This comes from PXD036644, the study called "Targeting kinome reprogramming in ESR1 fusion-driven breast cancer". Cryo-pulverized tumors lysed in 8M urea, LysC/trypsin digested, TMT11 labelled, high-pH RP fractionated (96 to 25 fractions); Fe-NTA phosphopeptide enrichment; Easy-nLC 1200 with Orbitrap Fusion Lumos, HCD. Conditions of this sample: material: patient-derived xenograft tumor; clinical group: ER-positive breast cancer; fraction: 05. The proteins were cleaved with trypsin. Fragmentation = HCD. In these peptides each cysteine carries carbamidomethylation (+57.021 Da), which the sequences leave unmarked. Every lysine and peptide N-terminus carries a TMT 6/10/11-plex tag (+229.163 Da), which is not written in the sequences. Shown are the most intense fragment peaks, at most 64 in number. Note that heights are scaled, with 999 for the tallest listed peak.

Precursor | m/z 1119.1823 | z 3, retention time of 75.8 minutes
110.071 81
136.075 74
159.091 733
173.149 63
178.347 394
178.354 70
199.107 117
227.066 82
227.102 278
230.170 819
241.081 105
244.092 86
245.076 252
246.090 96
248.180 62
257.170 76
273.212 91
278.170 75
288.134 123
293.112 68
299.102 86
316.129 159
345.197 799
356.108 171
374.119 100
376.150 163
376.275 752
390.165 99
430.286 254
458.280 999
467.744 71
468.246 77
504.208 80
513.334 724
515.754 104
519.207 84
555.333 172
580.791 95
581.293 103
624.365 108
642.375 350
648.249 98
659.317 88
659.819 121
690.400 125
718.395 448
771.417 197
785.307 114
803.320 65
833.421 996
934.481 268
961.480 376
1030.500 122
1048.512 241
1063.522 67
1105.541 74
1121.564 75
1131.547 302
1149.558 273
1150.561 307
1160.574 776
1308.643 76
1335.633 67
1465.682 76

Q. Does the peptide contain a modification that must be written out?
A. No, none.

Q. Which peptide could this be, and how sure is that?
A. DLPYDQSTWEEDEMNIPEYEEHK [99%]

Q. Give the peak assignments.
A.
- imm. H, 110.071
- imm. Y, 136.075
- imm. W, 159.091
- int. PE-CO, 199.107
- int. ED-H2O, 227.066
- int. PE, 227.102
- whole tag, 230.170
- int. DQ, 244.092
- int. ED, 245.076
- int. MN, 246.090
- y2 2+, 257.170
- int. TW, 288.134
- int. EY, 293.112
- int. WE, 316.129
- b1, 345.197
- int. EED-H2O, 356.108
- int. EED, 374.119
- int. PYD, 376.150
- y1, 376.275
- int. PEY, 390.165
- a2, 430.286
- b2, 458.280
- y5 2+, 467.744
- y5 2+ M+1, 468.246
- int. PYDQ, 504.208
- y2, 513.334
- int. PEYE, 519.207
- b3, 555.333
- y7 2+, 580.791
- y7 2+ M+1, 581.293
- y3-H2O, 624.365
- y3, 642.375
- int. PEYEE, 648.249
- a4, 690.400
- b4, 718.395
- y4, 771.417
- int. PEYEEH, 785.307
- b5, 833.421
- y5, 934.481
- b6, 961.480
- b7-H2O, 1030.500
- b7, 1048.512
- y6, 1063.522
- a8, 1121.564
- b8-H2O, 1131.547
- b8, 1149.558
- b8 M+1, 1150.561
- y7, 1160.574
- b9, 1335.633

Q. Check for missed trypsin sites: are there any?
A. It has none.

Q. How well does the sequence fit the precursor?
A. The theoretical value, m/z 1119.1833, yields a relative error of -0.9 ppm.